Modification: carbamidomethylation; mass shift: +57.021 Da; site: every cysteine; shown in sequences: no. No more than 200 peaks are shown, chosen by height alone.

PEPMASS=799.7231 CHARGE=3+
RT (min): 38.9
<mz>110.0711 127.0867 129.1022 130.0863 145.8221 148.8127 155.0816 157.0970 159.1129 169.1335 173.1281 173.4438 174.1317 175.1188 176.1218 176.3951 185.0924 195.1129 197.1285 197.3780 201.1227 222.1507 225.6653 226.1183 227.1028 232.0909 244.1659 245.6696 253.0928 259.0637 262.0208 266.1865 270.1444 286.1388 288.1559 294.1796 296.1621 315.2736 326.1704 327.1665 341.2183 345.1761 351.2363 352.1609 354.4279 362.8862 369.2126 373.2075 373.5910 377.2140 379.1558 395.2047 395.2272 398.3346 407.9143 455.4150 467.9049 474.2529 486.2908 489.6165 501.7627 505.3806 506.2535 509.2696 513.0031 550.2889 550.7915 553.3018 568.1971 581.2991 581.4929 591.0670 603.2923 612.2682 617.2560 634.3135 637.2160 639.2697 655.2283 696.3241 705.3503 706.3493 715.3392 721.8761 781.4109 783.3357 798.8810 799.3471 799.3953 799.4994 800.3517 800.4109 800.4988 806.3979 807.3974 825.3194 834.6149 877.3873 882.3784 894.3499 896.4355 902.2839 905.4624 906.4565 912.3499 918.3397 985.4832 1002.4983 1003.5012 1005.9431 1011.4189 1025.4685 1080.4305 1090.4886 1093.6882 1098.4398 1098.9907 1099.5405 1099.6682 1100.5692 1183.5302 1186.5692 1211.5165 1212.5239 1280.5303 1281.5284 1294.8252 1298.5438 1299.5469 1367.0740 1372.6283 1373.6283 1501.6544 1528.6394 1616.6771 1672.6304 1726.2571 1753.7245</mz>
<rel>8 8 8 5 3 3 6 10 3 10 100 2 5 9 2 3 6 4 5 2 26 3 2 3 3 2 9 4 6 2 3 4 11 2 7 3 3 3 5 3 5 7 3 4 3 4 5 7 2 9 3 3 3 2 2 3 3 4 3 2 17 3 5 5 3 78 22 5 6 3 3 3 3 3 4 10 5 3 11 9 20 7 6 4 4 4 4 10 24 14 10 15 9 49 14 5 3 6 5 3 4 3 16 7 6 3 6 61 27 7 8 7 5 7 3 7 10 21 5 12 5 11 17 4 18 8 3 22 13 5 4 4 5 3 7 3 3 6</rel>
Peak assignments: 175.1188 y1, 377.2140 y3, 506.2535 y4, 634.3135 y5, 705.3503 y6, 806.3979 y7, 905.4624 y8, 501.7627 y9++, 550.2889 y10++, 877.3873 y16++, 201.1227 b2, 288.1559 b3, 474.2529 b5, 781.4109 b8, 896.4355 b9, 985.4832 y9-NH3, 1090.4886 y21-NH3++, 270.1444 b3-H2O, 369.2126 b4-H2O, 173.1281 a2, 157.0970 int(SP-CO), 169.1335 int(PV-CO), 185.0924 int(SP), 195.1129 int(PP), 197.1285 int(PV), 253.0928 int(HD), 294.1796 int(PPV), 345.1761 int(SVSA), 352.1609 int(VHD), 373.2075 int(VSVS), 395.2047 int(SAVH), 395.2272 int(PPVT), 110.0711 H immonium, 174.1317 a2 isotope, 176.1218 y1 isotope, 550.7915 y10++ isotope, 706.3493 y6 isotope, 807.3974 y7 isotope
Possible peptides:
- TVSVSAVHDEGESPPVTAQETTR | confident
Modifications: none | Calculated mass: 2396.1456 Da | Precursor mass error: +0.8 ppm | Explained intensity: 44% | Cleavages seen: 15 of 22 | Source protein: Collagen alpha-1(XII) chain (COL12A1, Q99715) | Position in protein: 1631-1653 | Organism: Homo sapiens | Precursor neutral mass: 2396.147 Da | Order not fixed by the main ion series: T1-V2, V4-S5, A6-V7, E10-S13

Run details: Taxon: Homo sapiens. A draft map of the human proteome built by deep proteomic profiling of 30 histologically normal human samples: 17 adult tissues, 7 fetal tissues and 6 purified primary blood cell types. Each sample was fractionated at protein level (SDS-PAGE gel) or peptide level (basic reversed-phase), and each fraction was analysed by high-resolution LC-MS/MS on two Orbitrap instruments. The sample: clinical group: histologically normal; time: adult; material: ovary; extract: basic reversed-phase peptide fractionation; method: basic reversed-phase fractionation, LTQ Orbitrap Elite; fraction: 17. Fragmentation technique: HCD.